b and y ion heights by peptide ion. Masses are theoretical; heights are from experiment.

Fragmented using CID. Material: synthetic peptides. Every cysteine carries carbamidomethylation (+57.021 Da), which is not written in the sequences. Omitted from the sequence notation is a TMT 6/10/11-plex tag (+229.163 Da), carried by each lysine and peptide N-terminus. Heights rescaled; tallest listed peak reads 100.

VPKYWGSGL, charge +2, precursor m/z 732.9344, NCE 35
329.239	39	b1
473.810	12	b4++
519.256	2	y5
566.850	23	b5++
568.819	9	y8++
595.360	15	b6++
638.876	21	b7++
667.387	19	b8++
682.320	1	y6
783.549	3	b3
946.613	3	b4
1039.577	1	y7
1132.692	1	b5
1136.630	100	y8

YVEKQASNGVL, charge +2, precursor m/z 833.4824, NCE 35
393.234	3	b1
402.235	7	y4
489.267	17	y5
492.302	6	b2
553.834	13	b5++
560.304	10	y6
587.835	10	y9++
589.353	13	b6++
621.345	10	b3
632.869	12	b7++
637.369	2	y10++
688.362	3	y7
689.890	25	b8++
718.401	68	b9++
767.935	100	b10++
978.602	3	b4
1045.620	6	y8
1106.661	3	b5
1174.663	3	y9
1177.698	5	b6
1264.730	2	b7
1273.731	5	y10
1378.773	1	b8
1435.795	2	b9

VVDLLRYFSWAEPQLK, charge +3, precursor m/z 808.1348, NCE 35
329.239	7	b1
357.739	9	y4++
376.276	14	y1
428.307	4	b2
463.305	6	b6++
489.360	13	y2
543.334	40	b3
544.837	10	b7++
617.418	4	y3
618.371	5	b8++
656.418	5	b4
661.887	7	b9++
714.471	79	y4
754.927	8	b10++
769.502	3	b5
790.445	22	b11++
827.451	2	y11++
843.514	7	y5
854.967	100	b12++
883.993	1	y12++
903.493	2	b13++
914.551	9	y6
925.603	1	b6
940.535	70	y13++
967.522	12	b14++
998.049	11	y14++
1024.064	4	b15++
1047.583	21	y15++
1088.667	2	b7
1100.630	3	y7
1187.662	2	y8
1235.735	2	b8
1322.767	1	b9
1334.731	1	y9
1497.794	1	y10
1508.846	1	b10
1579.883	2	b11
1708.926	8	b12

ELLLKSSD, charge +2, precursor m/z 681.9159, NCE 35
359.213	40	b1
472.297	42	b2
528.365	100	b5++
571.881	34	b6++
585.381	50	b3
615.397	58	b7++
665.367	32	y4
698.465	29	b4
778.451	48	y5
891.535	39	y6
1004.619	42	y7
1055.723	1	b5

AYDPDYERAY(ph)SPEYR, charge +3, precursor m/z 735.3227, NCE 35
301.207	1	b1
338.182	10	y2
464.271	2	b2
561.242	5	y8++
564.278	3	y4
579.298	65	b3
620.296	3	b8++
651.310	3	y5
655.814	1	b9++
707.295	39	y10++
764.809	12	y11++
777.329	2	b10++
791.377	16	b5
813.335	100	y12++
820.845	3	b11++
894.339	4	y6
933.893	21	b13++
952.380	2	y14++
954.441	1	b6
965.376	3	y7
1015.425	4	b14++
1083.483	2	b7

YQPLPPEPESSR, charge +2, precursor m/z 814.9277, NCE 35
349.183	11	y3
393.234	31	b1
401.190	1	y7++
449.717	3	y8++
478.226	1	y4
506.259	2	y9++
521.292	60	b2
554.785	1	y10++
575.278	74	y5
618.345	11	b3
704.321	11	y6
731.429	85	b4
801.374	6	y7
828.482	2	b5
898.427	91	y8
925.534	2	b6
1011.511	5	y9
1054.577	48	b7
1108.563	100	y10
1236.622	10	y11
1280.672	8	b9
1367.704	1	b10
1454.736	5	b11

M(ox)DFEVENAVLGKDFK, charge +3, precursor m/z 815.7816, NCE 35
523.344	100	y2
526.829	25	y5++
583.371	25	y6++
962.000	100	b13++
977.556	100	y13++
1035.535	50	b14++
1052.651	25	y5

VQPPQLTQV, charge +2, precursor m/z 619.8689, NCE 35
246.145	14	y2
329.239	14	b1
347.193	18	y3
457.297	100	b2
460.277	16	y4
554.350	12	b3
588.335	26	y5
779.461	27	b5
782.441	67	y7
892.545	61	b6
910.499	10	y8
993.593	57	b7

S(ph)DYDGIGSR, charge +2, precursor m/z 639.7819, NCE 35
262.151	1	y2
302.656	3	y6++
319.172	7	y3
397.169	7	b1
432.257	7	y4
489.278	100	y5
512.195	32	b2
604.305	10	y6
675.259	5	b3
767.368	51	y7
790.286	55	b4
847.307	6	b5
882.395	15	y8
960.391	8	b6
1017.413	2	b7
1104.445	1	b8

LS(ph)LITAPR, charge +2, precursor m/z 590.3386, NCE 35
175.119	5	y1
272.172	32	y2
343.209	59	y3
444.257	80	y4
510.253	21	b2
557.341	30	y5
623.337	7	b3
670.425	100	y6
736.421	57	b4
837.423	9	y7
908.506	11	b6
1005.558	2	b7

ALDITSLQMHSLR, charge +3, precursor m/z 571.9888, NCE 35
175.119	5	y1
256.651	9	y4++
288.203	7	y2
301.207	2	b1
375.235	46	y3
386.200	5	y6++
414.291	4	b2
442.742	12	y7++
486.258	25	y8++
512.294	71	y4
529.318	71	b3
536.782	13	y9++
593.324	29	y10++
642.402	46	b4
643.334	100	y5
650.838	1	y11++
670.366	25	b10++
707.380	1	y12++
713.882	17	b11++
743.450	29	b5
770.424	8	b12++
771.393	74	y6
830.482	44	b6
884.477	13	y7
943.566	11	b7
971.509	15	y8
1071.625	11	b8
1072.557	8	y9
1202.665	9	b9

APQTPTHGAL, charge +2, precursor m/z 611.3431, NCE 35
301.207	6	b1
397.219	9	y4
481.766	27	b7++
498.267	2	y5
510.277	67	b8++
526.319	6	b3
545.796	100	b9++
595.320	12	y6
627.366	19	b4
696.367	3	y7
824.426	2	y8
825.467	25	b6
921.479	10	y9
962.526	3	b7

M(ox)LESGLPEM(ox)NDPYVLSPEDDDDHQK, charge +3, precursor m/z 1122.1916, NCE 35
376.276	9	y1
377.206	4	b1
378.714	4	y4++
436.227	4	y5++
490.290	2	b2
493.741	9	y6++
504.334	13	y2
551.254	9	y7++
615.775	2	y8++
619.332	9	b3
641.393	18	y3
664.302	36	y9++
706.364	5	b4
707.818	25	y10++
756.420	11	y4
763.386	9	b5
764.360	22	y11++
813.894	4	y12++
871.447	5	y5
876.470	100	b6
895.426	2	y13++
943.952	89	y14++
986.474	9	y6
1001.466	7	y15++
1058.487	11	y16++
1102.565	16	b8
1230.544	4	y8
1245.052	31	y19++
1249.601	7	b9
1327.596	78	y9
1330.105	5	y21++
1363.644	9	b10
1373.621	5	y22++
1414.628	96	y10
1431.120	5	b23++
1478.670	85	b11
1494.685	7	y24++
1495.149	5	b24++
1527.712	38	y11
1626.781	4	y12
1738.786	5	b13
1789.844	2	y13
1837.855	5	b14
1886.897	11	y14
1950.939	5	b15